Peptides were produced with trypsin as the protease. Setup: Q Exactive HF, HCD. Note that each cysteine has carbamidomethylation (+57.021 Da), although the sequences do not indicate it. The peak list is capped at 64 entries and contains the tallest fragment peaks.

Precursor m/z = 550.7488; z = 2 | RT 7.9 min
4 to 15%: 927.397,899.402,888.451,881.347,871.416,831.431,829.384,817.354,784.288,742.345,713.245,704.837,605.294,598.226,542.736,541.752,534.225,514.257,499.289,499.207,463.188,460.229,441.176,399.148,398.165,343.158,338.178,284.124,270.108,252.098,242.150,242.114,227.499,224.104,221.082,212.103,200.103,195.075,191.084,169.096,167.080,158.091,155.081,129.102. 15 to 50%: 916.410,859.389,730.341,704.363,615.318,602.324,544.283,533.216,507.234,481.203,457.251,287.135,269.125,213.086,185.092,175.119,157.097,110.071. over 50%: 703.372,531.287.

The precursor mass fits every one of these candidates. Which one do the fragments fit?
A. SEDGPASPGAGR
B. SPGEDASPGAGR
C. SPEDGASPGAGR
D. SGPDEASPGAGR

B fits best.

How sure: 99%
Fragment assignments: 157.10 a2, 158.09 y1-NH3, 167.08 b2-H2O, 175.12 y1, 185.09 b2, 224.10 b3-H2O, 242.11 b3, 284.12 internal PGE, 399.15 internal PGED, 457.25 y5, 507.23 y11²⁺, 544.28 y6, 615.32 y7, 730.34 y8, 859.39 y9, 916.41 y10